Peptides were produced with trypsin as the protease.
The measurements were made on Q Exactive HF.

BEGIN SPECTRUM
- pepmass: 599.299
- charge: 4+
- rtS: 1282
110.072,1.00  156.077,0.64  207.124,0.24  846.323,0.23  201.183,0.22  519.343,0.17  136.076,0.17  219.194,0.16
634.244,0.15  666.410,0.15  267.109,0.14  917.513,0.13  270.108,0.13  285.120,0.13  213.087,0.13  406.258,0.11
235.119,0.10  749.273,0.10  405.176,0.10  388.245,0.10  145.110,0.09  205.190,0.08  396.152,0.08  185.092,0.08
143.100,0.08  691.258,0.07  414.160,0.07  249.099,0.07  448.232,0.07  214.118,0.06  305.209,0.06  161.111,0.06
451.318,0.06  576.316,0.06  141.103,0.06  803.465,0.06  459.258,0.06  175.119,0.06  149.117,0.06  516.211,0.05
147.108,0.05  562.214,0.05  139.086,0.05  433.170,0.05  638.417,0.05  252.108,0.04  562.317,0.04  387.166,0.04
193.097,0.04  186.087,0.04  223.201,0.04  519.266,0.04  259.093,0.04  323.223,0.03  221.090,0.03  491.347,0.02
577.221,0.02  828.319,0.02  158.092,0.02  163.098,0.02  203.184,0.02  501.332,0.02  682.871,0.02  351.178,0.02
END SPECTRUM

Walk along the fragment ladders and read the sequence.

The precursor is at m/z 599.299, its charge is 4+, and its neutral mass is 2393.167 Da.

Reading the y ions from the C-terminus, with water plus a proton (19.018) as the start:
y1 156.077: +137.059 = H
y2 285.120: +129.043 = E
y3 414.160: +129.040 = E
y4 577.221: +163.061 = Y
y5 634.244: +57.023 = G
y6 749.273: +115.029 = D
y7 846.323: +97.050 = P
From the end of the y ladder to the whole peptide (MH+): 1547.85 = an unassigned stretch

b series, N-terminal residue first, counted from a proton (1.007):
b1 406.258: +405.251 = T with the terminal +304.21
b2 519.343: +113.085 = L/I
b3 666.410: +147.067 = F
b4 803.465: +137.055 = H
b5 917.513: +114.048 = N

Across the two ladders, b 917.513 to the complement of y 846.323: 631.35 = an unassigned stretch

That gives (itraq8)-TLFHN(631.35 Da)PDGYEEH; these steps do not settle the rest. Each L may be isoleucine.

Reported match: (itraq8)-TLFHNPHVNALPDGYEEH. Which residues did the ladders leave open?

631.35 Da is PHVNAL, whose residues add up to 631.344.
Peptide mass: 2393.171 Da (calculated).

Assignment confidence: 99%
Peak labels:
imm(H) 110.072
imm(Y) 136.076
y(1) 156.077
int. NA-CO 158.092
int. PD-CO 185.092
int. NA 186.087
int. GY-CO 193.097
int. PH-CO 207.124
int. PD 213.087
int. VN 214.118
int. GY 221.090
int. PH 235.119
int. HN 252.108
int. EE 259.093
y(2)-H2O 267.109
int. PDG 270.108
y(2) 285.120
intact tag 305.209
int. HVN 351.178
y(3)-H2O 396.152
b(1) 406.258
y(3) 414.160
int. PDGY 433.170
int. NPHV 448.232
b(5)^2+ 459.258
a(2) 491.347
b(2)-H2O 501.332
int. PHVNA 519.266
b(2) 519.343
int. PDGYE 562.214
b(7)^2+ 576.316
y(4) 577.221
y(5) 634.244
a(3) 638.417
b(3) 666.410
b(9)^2+ 682.871
int. PDGYEE 691.258
y(6) 749.273
b(4) 803.465
y(7)-H2O 828.319
y(7) 846.323
b(5) 917.513